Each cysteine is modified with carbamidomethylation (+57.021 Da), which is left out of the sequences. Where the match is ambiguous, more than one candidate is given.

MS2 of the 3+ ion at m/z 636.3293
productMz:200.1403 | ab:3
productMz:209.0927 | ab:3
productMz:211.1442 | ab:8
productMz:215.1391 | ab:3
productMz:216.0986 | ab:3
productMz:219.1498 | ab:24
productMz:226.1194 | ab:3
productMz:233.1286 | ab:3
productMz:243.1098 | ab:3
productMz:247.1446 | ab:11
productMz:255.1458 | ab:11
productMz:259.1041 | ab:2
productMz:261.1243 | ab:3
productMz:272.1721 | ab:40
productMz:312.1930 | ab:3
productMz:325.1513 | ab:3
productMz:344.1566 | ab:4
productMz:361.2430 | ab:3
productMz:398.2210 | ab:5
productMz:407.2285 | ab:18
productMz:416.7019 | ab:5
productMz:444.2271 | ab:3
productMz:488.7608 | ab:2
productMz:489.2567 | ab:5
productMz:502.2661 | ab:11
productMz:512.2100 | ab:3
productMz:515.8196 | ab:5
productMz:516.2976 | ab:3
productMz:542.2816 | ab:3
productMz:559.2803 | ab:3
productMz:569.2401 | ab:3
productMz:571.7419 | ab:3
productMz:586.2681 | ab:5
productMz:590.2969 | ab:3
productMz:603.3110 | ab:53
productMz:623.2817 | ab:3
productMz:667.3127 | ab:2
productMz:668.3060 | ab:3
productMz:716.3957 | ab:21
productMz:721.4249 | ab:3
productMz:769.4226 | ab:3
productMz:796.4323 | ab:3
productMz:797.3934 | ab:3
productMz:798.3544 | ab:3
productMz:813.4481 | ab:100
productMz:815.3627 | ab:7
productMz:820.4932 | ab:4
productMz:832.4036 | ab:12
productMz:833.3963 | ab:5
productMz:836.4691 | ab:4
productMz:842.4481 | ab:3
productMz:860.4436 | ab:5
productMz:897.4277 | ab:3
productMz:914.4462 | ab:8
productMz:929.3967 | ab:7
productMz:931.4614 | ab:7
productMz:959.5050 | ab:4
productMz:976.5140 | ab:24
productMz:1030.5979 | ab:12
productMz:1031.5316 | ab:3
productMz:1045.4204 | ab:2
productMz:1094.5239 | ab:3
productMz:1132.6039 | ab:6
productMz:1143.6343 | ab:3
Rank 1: FVAGNTGQGVYPITTEPR, very high
Modified residues: none
Molecular formula: C85H131N23O27
Precursor mass error: +4.0 ppm
Cleavages seen: 10 of 17
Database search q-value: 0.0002
Order taken from the database: F1-V2, A3-T6, G7-Q8, T15-E16, P17-R18
Annotated peaks:
productMz:200.1403 | ab:3 | label:?
productMz:209.0927 | ab:3 | label:?
productMz:211.1442 | ab:8 | label:internal PI
productMz:215.1391 | ab:3 | label:internal IT
productMz:216.0986 | ab:3 | label:internal NT
productMz:219.1498 | ab:24 | label:a2
productMz:226.1194 | ab:3 | label:?
productMz:233.1286 | ab:3 | label:internal YP-CO
productMz:243.1098 | ab:3 | label:internal AGN
productMz:247.1446 | ab:11 | label:b2
productMz:255.1458 | ab:11 | label:y2-NH3
productMz:259.1041 | ab:2 | label:?
productMz:261.1243 | ab:3 | label:internal YP
productMz:272.1721 | ab:40 | label:y2
productMz:312.1930 | ab:3 | label:internal PIT
productMz:325.1513 | ab:3 | label:?
productMz:344.1566 | ab:4 | label:internal AGNT
productMz:361.2430 | ab:3 | label:?
productMz:398.2210 | ab:5 | label:y7-H2O^2
productMz:407.2285 | ab:18 | label:y7^2
productMz:416.7019 | ab:5 | label:?
productMz:444.2271 | ab:3 | label:?
productMz:488.7608 | ab:2 | label:y8^2
productMz:489.2567 | ab:5 | label:?
productMz:502.2661 | ab:11 | label:y4
productMz:512.2100 | ab:3 | label:?
productMz:515.8196 | ab:5 | label:?
productMz:516.2976 | ab:3 | label:?
productMz:542.2816 | ab:3 | label:internal PITTE
productMz:559.2803 | ab:3 | label:?
productMz:569.2401 | ab:3 | label:?
productMz:571.7419 | ab:3 | label:?
productMz:586.2681 | ab:5 | label:?
productMz:590.2969 | ab:3 | label:b6
productMz:603.3110 | ab:53 | label:y5
productMz:623.2817 | ab:3 | label:?
productMz:667.3127 | ab:2 | label:?
productMz:668.3060 | ab:3 | label:?
productMz:716.3957 | ab:21 | label:y6
productMz:721.4249 | ab:3 | label:?
productMz:769.4226 | ab:3 | label:?
productMz:796.4323 | ab:3 | label:?
productMz:797.3934 | ab:3 | label:?
productMz:798.3544 | ab:3 | label:?
productMz:813.4481 | ab:100 | label:y7
productMz:815.3627 | ab:7 | label:b9-NH3
productMz:820.4932 | ab:4 | label:?
productMz:832.4036 | ab:12 | label:b9
productMz:833.3963 | ab:5 | label:?
productMz:836.4691 | ab:4 | label:?
productMz:842.4481 | ab:3 | label:?
productMz:860.4436 | ab:5 | label:?
productMz:897.4277 | ab:3 | label:?
productMz:914.4462 | ab:8 | label:b10-NH3
productMz:929.3967 | ab:7 | label:?
productMz:931.4614 | ab:7 | label:b10
productMz:959.5050 | ab:4 | label:?
productMz:976.5140 | ab:24 | label:y8
productMz:1030.5979 | ab:12 | label:?
productMz:1031.5316 | ab:3 | label:?
productMz:1045.4204 | ab:2 | label:?
productMz:1094.5239 | ab:3 | label:b11
productMz:1132.6039 | ab:6 | label:y10
productMz:1143.6343 | ab:3 | label:?

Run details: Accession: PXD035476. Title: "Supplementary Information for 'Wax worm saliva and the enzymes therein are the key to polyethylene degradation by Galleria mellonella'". Organism(s): Galleria mellonella. Conditions of this sample: material: saliva; time: larva; medium: beeswax. The digest was prepared with trypsin. Note that the instrument was Q Exactive HF.